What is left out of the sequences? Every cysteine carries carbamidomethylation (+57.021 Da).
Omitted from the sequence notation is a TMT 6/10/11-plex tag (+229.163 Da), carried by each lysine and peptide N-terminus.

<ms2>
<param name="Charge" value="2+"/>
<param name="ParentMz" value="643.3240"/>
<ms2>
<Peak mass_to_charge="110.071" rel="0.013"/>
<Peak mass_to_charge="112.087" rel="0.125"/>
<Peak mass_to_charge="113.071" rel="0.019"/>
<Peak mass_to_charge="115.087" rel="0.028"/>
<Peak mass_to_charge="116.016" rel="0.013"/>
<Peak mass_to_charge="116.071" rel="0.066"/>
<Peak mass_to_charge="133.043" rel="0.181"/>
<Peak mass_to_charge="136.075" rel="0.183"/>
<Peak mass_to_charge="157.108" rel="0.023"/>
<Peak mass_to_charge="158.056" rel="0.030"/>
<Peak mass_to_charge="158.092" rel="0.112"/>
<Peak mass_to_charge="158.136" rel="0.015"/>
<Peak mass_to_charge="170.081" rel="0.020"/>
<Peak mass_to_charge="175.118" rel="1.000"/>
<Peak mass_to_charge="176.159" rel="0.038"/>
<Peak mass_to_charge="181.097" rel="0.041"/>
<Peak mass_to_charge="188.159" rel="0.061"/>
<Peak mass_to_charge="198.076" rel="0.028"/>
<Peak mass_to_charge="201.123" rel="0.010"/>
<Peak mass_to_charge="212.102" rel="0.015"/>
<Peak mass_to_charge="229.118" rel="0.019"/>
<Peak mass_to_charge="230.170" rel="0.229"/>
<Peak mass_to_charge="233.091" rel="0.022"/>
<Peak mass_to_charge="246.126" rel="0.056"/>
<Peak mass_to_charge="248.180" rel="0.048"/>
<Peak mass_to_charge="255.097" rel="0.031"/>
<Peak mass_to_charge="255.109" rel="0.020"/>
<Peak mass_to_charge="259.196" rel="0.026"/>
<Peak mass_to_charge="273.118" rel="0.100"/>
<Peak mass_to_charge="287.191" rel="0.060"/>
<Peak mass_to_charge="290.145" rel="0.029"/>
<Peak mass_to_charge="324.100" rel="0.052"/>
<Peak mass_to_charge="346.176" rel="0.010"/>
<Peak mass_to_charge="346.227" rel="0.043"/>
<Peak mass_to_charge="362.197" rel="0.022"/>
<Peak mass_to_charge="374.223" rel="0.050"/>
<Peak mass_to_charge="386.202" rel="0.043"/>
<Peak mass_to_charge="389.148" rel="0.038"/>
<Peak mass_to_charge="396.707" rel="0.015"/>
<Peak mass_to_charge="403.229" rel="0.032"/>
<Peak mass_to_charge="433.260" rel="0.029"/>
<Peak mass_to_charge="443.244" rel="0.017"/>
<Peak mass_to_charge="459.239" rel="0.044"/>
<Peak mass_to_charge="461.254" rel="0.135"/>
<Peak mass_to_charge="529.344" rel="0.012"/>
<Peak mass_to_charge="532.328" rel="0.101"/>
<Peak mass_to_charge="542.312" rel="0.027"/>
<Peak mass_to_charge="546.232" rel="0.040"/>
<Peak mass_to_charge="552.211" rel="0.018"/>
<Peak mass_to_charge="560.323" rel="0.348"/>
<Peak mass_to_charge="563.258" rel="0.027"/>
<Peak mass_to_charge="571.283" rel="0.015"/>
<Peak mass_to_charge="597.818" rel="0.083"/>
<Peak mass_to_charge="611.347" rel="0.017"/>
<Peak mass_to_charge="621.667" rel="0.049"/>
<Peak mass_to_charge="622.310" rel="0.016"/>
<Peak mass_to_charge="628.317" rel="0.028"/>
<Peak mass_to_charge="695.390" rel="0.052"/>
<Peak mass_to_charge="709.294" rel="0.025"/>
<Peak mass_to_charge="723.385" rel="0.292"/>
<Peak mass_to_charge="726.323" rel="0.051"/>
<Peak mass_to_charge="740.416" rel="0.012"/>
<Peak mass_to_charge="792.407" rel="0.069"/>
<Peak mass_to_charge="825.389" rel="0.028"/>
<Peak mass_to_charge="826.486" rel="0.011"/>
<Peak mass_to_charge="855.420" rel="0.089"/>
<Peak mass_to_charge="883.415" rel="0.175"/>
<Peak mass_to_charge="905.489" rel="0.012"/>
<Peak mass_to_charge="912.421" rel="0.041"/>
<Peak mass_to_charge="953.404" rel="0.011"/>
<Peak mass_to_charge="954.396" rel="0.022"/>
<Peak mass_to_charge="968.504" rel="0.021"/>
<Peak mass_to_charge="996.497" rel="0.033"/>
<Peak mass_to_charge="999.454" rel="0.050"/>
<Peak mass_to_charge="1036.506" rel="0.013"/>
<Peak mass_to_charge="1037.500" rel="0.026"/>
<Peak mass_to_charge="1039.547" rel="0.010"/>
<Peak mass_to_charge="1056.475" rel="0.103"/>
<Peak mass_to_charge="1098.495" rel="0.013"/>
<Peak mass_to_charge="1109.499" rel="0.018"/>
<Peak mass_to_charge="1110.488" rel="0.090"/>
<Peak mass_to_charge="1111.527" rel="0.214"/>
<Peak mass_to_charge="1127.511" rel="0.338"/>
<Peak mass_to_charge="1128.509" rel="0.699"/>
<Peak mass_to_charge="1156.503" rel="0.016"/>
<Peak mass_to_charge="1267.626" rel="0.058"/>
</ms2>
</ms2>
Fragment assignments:
y1	175.118
y2	290.145
y3	403.229
y4	563.258
y5	726.323
y6	825.389
y7	912.421
y8	999.454
b1	287.191
b2	374.223
b3	461.254
b4	560.323
b5	723.385
b6	883.415
b7	996.497
b8	1111.527
y1-H2O	157.108
y1-NH3	158.092
y2-NH3	273.118
y3-NH3	386.202
y4-NH3	546.232
y5-NH3	709.294
b3-H2O	443.244
b4-H2O	542.312
a1	259.196
a2	346.227
a3	433.260
a4	532.328
a5	695.390
a6	855.420
a7	968.504
internal LD-CO	201.123
internal LD	229.118
internal YC	324.100
internal CLD	389.148
internal YCLD	552.211
immonium R-NH3	112.087
immonium C(cam)	133.043
immonium Y	136.075
cleaved tag	230.170
Match: GSSVYCLDR (confident)
Modifications: only the fixed ones | Molecular formula: C51[13C]4H89N14[15N]O18S | Precursor error: -0.1 ppm | Backbone bonds with an ion: 8 of 8 | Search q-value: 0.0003 | Protein: Coatomer subunit alpha (NEMVEDRAFT_v1g187173, A7S9A4) | Protein's organism: Nematostella vectensis | Neutral mass: 1284.633 Da

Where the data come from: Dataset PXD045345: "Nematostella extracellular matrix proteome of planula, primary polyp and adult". Organism(s): Nematostella vectensis. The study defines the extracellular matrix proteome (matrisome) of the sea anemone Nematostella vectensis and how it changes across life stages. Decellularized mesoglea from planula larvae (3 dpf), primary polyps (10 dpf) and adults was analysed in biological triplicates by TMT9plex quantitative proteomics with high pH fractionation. Experimental condition: material: decellularized mesoglea (extracellular matrix). Digestion: trypsin. Recorded on Q Exactive.